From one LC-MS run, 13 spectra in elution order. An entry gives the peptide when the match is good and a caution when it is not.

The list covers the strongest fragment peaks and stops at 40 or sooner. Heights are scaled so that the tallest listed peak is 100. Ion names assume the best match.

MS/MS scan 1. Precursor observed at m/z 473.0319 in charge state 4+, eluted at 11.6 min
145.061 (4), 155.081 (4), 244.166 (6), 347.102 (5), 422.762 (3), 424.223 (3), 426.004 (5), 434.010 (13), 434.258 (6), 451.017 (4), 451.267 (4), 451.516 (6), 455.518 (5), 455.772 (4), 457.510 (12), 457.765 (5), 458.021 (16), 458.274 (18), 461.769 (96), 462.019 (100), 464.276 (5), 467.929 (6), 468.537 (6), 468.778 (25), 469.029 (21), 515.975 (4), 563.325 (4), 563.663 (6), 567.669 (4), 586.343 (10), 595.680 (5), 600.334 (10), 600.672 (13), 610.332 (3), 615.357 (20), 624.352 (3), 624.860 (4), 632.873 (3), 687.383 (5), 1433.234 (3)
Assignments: nothing assigned
Peptide candidates: unknown

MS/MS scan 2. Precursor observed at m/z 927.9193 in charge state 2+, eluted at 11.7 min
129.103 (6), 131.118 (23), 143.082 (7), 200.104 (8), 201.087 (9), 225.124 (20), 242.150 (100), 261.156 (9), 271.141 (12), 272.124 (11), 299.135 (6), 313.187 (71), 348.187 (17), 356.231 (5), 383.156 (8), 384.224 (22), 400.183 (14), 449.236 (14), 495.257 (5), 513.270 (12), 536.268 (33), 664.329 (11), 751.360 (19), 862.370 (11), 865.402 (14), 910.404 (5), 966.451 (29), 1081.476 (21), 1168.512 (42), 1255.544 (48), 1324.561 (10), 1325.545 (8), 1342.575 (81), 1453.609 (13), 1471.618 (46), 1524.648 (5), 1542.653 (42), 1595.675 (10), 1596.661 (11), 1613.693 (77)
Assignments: nothing assigned
Peptide candidates: unknown

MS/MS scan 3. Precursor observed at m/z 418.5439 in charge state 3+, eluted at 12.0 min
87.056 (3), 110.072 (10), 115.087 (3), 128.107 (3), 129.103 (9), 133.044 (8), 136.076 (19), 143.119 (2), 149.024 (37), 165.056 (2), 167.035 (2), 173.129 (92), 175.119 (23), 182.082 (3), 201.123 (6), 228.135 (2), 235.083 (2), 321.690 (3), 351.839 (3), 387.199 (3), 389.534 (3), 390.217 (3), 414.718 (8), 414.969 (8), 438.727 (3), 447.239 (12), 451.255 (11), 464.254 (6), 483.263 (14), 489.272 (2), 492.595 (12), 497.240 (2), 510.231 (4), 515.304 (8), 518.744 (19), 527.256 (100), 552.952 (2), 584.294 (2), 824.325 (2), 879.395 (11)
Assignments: 175.119 y1, 387.199 y3, 321.690 y5^2+, 390.217 y6^2+, 447.239 y7^2+, 527.256 y8^2+, 351.839 y8^3+, 389.534 y9^3+, 201.123 b2, 438.727 y7-17^2+, 518.744 y8-17^2+, 173.129 a2, 87.056 imm N, 110.072 imm H, 133.044 imm C(cam)
Peptide candidates:
* SIC(+57.02)NHVRPDR, probability 95%
Formula: C50H84N20O16S
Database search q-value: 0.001
Stretches of unproven order: V6-R7, P8-D9

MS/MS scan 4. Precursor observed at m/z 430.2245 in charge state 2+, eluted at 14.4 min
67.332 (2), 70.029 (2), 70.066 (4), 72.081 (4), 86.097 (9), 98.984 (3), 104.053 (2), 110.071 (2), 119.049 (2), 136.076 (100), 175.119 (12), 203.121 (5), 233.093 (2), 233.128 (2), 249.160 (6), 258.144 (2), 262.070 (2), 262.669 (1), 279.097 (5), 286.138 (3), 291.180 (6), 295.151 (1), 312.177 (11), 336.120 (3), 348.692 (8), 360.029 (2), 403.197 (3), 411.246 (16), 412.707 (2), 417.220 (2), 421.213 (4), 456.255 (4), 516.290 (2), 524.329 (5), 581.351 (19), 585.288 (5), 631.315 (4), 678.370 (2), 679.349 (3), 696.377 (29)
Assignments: nothing assigned
Peptide candidates: not identified

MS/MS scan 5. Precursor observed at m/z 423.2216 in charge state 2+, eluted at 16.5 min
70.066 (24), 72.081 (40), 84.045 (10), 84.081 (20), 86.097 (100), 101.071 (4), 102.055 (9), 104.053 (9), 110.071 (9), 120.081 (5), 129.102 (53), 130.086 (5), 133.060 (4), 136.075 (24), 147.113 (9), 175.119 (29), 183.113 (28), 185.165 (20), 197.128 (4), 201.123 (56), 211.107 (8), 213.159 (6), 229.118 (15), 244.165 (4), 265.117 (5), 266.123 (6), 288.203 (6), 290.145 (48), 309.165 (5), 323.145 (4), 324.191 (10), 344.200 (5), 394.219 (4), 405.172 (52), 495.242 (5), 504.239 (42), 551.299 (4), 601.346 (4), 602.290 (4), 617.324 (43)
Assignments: 175.119 y1, 290.145 y2, 405.172 y3, 504.239 y4, 617.324 y5, 309.165 y5^2+, 229.118 b2, 211.107 b2-18, 324.191 b3-18, 102.055 a1, 201.123 a2, 185.165 VL-28 internal, 213.159 VL internal, 72.081 imm V, 84.045 imm E-18, 86.097 imm L/I
Peptide candidates:
* EVLVDDR, probability 90%
Formula: C35H60N10O14
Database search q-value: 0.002
Stretches of unproven order: E1-V2

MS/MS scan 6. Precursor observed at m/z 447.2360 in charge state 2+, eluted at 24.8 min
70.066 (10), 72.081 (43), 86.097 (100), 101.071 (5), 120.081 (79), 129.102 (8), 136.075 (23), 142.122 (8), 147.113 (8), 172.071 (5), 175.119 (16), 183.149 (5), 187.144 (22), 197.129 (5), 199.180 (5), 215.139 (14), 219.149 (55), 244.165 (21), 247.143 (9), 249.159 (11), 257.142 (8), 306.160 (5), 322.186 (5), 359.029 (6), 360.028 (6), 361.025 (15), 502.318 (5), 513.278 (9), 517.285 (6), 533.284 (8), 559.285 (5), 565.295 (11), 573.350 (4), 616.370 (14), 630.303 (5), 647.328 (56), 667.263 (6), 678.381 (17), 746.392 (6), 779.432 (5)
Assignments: nothing assigned
Peptide candidates: no reliable match

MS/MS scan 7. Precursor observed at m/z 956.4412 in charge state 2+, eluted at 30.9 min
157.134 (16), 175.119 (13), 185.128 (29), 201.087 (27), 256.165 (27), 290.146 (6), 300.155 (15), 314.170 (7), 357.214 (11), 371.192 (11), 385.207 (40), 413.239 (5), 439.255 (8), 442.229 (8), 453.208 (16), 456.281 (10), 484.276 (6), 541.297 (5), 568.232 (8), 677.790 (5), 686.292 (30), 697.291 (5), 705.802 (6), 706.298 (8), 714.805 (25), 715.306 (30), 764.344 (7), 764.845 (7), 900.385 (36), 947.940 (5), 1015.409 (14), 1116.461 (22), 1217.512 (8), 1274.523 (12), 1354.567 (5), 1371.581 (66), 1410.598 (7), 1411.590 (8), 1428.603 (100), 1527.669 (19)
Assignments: nothing assigned
Peptide candidates: no reliable match

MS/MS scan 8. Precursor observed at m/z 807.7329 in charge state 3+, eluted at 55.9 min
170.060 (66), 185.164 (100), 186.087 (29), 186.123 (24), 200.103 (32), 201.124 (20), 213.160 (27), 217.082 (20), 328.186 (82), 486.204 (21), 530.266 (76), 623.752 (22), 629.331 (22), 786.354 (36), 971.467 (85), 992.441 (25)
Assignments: 786.354 y7, 971.467 y9, 213.160 b2, 328.186 b3, 530.266 b5, 629.331 b6, 200.103 y2-18, 185.164 a2, 186.087 GQ internal, 186.123 GK internal, 201.124 LS internal, 217.082 ES internal
Peptide candidates:
* VLDMAVESYLSEIGKPNNWGQA, probability 90%
Formula: C107H165N27O35S
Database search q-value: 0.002
Stretches of unproven order: V1-L2, M4-A5, E7-I13, G14-K15, P16-A22

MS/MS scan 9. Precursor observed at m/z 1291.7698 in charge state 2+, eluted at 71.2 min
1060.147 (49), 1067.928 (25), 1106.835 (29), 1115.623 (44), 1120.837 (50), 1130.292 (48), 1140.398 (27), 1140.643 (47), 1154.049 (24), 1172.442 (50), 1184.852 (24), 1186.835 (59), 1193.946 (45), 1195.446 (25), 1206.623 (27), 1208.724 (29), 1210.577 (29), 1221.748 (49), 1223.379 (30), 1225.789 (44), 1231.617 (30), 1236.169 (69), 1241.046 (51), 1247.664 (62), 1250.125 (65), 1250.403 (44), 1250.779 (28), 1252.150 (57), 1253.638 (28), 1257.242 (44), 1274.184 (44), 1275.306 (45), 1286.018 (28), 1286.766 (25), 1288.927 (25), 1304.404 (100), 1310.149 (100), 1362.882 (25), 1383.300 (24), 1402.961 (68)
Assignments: nothing assigned
Peptide candidates: none found

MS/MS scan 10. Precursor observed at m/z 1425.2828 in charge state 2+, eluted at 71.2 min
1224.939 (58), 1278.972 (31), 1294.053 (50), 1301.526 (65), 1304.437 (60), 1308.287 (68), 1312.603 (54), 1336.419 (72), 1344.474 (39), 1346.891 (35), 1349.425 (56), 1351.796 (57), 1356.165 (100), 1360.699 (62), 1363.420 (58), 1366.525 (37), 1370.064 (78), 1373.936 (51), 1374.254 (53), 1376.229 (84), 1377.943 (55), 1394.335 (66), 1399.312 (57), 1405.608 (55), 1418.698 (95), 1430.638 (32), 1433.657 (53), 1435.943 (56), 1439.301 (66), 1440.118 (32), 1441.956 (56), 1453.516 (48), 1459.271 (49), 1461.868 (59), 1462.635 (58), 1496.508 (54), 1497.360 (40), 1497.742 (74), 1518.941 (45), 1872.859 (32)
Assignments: nothing assigned
Peptide candidates: unassigned

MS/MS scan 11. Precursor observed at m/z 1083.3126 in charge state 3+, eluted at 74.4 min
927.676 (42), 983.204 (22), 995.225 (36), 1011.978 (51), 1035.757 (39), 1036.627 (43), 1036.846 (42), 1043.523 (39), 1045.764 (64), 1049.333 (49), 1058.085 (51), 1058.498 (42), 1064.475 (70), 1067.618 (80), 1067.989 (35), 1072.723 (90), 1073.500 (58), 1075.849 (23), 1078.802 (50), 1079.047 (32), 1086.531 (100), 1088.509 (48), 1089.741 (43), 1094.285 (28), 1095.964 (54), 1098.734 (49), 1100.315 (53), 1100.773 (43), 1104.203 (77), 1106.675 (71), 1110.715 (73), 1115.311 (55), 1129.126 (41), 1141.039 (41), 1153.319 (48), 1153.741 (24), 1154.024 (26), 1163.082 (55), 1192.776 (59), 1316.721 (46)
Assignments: nothing assigned
Peptide candidates: not identified

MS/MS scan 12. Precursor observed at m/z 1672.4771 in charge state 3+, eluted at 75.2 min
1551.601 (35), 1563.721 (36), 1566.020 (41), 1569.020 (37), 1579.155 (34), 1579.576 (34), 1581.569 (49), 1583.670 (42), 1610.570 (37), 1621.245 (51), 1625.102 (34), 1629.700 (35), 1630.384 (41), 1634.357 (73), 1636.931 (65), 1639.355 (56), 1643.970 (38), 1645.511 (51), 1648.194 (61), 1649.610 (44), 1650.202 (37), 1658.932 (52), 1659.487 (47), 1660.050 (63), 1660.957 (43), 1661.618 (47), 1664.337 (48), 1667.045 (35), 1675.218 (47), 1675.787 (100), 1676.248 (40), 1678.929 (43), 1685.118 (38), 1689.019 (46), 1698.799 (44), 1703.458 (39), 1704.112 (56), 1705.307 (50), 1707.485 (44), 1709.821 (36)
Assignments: nothing assigned
Peptide candidates: unknown

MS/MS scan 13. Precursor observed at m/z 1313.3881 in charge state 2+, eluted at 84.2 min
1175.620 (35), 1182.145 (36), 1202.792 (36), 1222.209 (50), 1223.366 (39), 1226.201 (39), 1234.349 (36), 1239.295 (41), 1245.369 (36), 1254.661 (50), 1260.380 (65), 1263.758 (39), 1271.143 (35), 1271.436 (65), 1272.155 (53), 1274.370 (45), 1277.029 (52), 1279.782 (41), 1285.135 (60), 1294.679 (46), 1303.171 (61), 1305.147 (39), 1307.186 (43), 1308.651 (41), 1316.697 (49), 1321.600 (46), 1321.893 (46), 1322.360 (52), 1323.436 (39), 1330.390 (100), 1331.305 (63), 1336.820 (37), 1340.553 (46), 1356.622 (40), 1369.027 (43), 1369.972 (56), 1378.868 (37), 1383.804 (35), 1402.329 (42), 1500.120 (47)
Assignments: nothing assigned
Peptide candidates: no confident match

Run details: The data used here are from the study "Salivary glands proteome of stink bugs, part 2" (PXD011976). Taxon: Nezara viridula. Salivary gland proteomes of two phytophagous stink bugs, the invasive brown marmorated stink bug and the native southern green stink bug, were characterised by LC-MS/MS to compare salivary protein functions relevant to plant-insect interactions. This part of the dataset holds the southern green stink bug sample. Experimental condition: material: salivary glands; sex and stage: mature female; extract: soluble protein extract, trypsin digest. Digested with trypsin. The instrument in this experiment was Q Exactive Plus.